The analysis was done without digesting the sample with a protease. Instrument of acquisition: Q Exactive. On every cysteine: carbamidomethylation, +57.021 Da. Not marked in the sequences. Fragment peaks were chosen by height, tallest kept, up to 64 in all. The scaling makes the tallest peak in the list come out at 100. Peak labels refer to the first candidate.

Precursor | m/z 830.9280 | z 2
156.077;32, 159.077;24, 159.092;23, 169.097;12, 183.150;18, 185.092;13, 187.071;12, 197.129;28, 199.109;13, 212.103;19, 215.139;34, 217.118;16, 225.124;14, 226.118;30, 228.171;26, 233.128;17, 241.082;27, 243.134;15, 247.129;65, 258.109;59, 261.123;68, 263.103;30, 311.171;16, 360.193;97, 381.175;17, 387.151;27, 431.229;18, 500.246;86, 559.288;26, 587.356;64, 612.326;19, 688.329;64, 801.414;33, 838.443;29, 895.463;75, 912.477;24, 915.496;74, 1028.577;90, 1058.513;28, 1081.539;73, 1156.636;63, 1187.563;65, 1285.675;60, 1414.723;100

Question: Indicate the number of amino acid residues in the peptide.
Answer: 14 residues long.

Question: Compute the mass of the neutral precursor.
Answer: It comes to 1659.841 Da, via (m/z − 1.00728) × 2.

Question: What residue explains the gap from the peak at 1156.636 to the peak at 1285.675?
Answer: Spacing 129.039 -> glutamate (E), residue mass 129.043.

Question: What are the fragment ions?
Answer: 247.129 y2, 228.171 b2, 587.356 b5, 915.496 b8, 1028.577 b9, 1156.636 b10, 1285.675 b11, 1414.723 b12, 360.193 internal VPY, 387.151 internal QEE, 431.229 internal PYVA, 559.288 internal PYVAQ, 688.329 internal PYVAQE

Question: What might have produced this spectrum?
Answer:
- KVPYVAQEIQEEID: very high

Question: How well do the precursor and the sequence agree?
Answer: The error is +3.5 ppm relative to the theoretical m/z of 830.9251.

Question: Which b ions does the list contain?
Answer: b2, b5, b8, b9, b10, b11 and b12.

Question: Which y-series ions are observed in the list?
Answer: y2.

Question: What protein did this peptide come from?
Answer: Amyloid beta precursor like protein 2 (Aplp2, Q06335, Mus musculus), residues 493 to 506 (shared; other genes: 1).